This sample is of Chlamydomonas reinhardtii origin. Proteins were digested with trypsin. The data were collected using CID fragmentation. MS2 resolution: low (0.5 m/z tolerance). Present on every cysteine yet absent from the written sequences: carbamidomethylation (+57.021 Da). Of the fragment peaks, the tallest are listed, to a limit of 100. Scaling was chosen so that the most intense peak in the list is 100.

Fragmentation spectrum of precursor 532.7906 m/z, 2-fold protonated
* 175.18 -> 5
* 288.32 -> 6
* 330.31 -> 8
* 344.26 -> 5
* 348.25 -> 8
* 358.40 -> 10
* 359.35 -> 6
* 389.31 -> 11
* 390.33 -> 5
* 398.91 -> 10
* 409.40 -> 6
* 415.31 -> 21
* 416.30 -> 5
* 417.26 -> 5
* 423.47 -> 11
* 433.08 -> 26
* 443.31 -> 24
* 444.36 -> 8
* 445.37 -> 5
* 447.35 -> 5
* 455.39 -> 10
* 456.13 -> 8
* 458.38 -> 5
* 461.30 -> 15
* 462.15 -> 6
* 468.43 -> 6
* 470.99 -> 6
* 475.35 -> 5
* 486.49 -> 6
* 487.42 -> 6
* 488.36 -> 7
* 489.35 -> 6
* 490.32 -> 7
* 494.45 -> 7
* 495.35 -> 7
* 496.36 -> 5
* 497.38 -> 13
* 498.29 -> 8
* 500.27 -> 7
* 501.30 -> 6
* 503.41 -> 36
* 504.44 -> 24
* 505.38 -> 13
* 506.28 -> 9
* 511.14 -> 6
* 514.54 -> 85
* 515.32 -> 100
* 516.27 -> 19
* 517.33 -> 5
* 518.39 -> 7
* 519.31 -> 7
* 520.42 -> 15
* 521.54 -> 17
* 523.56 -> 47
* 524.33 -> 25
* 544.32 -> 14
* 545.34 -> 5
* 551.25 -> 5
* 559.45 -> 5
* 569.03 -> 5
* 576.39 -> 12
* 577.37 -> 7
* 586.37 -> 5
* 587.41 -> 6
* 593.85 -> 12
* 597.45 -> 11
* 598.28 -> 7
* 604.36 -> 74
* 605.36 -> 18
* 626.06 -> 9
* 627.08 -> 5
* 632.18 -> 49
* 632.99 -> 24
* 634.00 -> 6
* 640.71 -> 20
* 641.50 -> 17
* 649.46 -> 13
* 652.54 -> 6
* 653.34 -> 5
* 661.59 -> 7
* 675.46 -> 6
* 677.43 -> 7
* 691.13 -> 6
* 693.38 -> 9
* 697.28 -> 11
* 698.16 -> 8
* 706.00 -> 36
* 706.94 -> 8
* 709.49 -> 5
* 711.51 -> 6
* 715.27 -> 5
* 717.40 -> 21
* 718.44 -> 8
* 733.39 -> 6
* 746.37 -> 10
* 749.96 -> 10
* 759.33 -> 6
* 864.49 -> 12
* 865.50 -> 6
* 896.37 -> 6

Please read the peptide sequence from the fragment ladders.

The 2+ precursor ion, m/z 532.7906, has neutral mass 1063.567 Da.

Reading from the C-terminal end, the y series starts at water plus a proton (19.018):
y1 175.18: +156.16 = R
y2 288.32: +113.14 = L/I
y3 389.31: +100.99 = T
y4 503.41: +114.10 = N
y5 604.36: +100.95 = T
y6 717.40: +113.04 = L/I
y7 864.49: +147.09 = F
From the end of the y ladder to the whole peptide (MH+): 200.08 = a gap that may be A + E, or L/I + S, or T + V (this step gives no order)

Stepping through the b ions from the N-terminus, beginning from a proton (1.007):
b(n) 348.25: +347.24 = an unassigned stretch
b(n) 461.30: +113.05 = L/I

Putting the steps together: [gap 200.08]FLTNTLR. This is not a full sequence. L = Leu or Ile.

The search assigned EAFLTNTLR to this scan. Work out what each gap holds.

EA weighs 200.080, for the gap of 200.08.
Total: 1063.566 Da calculated, 1063.567 Da from the precursor.

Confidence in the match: 0.99
What each peak is:
175.18 → y1
288.32 → y2
389.31 → y3
503.41 → y4
604.36 → y5
717.40 → y6
864.49 → y7
348.25 → b3
461.30 → b4
586.37 → y5-18
330.31 → b3-18
443.31 → b4-18
544.32 → b5-18
759.33 → b7-18
523.56 → p-18(2+)
444.36 → b4-18 13C
462.15 → b4 13C
545.34 → b5-18 13C
605.36 → y5 13C
718.44 → y6 13C
865.50 → y7 13C